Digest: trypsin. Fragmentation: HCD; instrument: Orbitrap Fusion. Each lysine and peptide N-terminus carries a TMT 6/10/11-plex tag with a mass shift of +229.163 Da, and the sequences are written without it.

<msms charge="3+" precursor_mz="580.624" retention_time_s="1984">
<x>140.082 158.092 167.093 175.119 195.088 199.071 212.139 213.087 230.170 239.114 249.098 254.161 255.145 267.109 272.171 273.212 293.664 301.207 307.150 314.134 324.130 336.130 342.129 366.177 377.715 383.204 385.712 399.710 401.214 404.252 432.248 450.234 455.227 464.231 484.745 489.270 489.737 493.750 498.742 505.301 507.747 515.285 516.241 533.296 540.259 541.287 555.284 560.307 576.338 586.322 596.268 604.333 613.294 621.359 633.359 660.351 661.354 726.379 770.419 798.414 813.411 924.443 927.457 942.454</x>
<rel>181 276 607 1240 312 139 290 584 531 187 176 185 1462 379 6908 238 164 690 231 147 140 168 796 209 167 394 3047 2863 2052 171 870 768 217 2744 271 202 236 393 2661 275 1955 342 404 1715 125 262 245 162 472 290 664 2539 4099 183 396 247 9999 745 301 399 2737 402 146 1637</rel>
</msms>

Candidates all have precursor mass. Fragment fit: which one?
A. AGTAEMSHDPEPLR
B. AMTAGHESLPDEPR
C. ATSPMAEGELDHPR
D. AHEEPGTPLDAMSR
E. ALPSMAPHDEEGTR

Answer: B

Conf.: very high
Matched peaks:
  158.092 y1-NH3
  167.093 internal GH-CO
  175.119 y1
  195.088 internal GH
  213.087 internal PD
  230.170 cleaved tag
  239.114 internal HE-CO
  249.098 internal HE-H2O
  254.161 y2-H2O
  255.145 y2-NH3
  267.109 internal HE
  272.171 y2
  273.212 a1
  301.207 b1
  307.150 y5^2
  324.130 internal GHE
  342.129 internal PDE
  383.204 y3-H2O
  399.710 b6^2
  401.214 y3
  404.252 a2
  432.248 b2
  455.227 b7-H2O^2
  464.231 b7^2
  498.742 b8-H2O^2
  505.301 a3
  507.747 b8^2
  515.285 b3-H2O
  516.241 y4
  533.296 b3
  540.259 y9^2
  555.284 b9-H2O^2
  576.338 a4
  586.322 b4-H2O
  596.268 y5-NH3
  604.333 b4
  613.294 y5
  633.359 a5
  661.354 b5
  726.379 y6
  770.419 a6
  798.414 b6
  813.411 y7
  924.443 y8-H2O
  927.457 b7
  942.454 y8